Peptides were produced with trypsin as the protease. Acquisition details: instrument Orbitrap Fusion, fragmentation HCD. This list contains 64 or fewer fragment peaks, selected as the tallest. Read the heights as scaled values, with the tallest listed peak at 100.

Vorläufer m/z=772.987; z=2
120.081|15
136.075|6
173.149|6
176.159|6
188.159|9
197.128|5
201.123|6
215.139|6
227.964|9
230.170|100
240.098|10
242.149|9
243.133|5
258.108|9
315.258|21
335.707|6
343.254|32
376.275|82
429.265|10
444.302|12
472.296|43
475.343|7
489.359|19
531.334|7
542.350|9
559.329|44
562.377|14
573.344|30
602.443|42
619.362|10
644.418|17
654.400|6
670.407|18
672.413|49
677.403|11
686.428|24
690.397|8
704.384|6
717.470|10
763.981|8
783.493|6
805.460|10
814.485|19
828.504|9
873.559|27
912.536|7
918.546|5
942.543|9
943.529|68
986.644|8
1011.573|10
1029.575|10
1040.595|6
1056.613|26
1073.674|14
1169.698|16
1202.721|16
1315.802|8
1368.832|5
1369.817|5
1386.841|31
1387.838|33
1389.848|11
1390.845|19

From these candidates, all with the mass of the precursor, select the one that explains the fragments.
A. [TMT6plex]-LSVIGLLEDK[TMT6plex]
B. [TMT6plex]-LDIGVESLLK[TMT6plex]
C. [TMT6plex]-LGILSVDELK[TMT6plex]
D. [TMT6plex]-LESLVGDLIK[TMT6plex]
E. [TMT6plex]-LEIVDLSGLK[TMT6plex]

Option D: [TMT6plex]-LESLVGDLIK[TMT6plex].

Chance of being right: 99%
Fragment annotation: 230.170 [whole tag], 376.275 [y1], 943.529 [b7], 672.413 [b4], 559.329 [b3], 472.296 [b2], 602.443 [y3], 343.254 [b1], 873.559 [y6], 1056.613 [b8], 315.258 [a1], 489.359 [y2], 644.418 [a4], 1169.698 [b9], 1202.721 [y9], 1073.674 [y8], 444.302 [a2], 717.470 [y4], 828.504 [b6], 763.981 [parent-H2O^2], 986.644 [y7], 531.334 [a3], 654.400 [b4-H2O], 201.123 [internal-SL]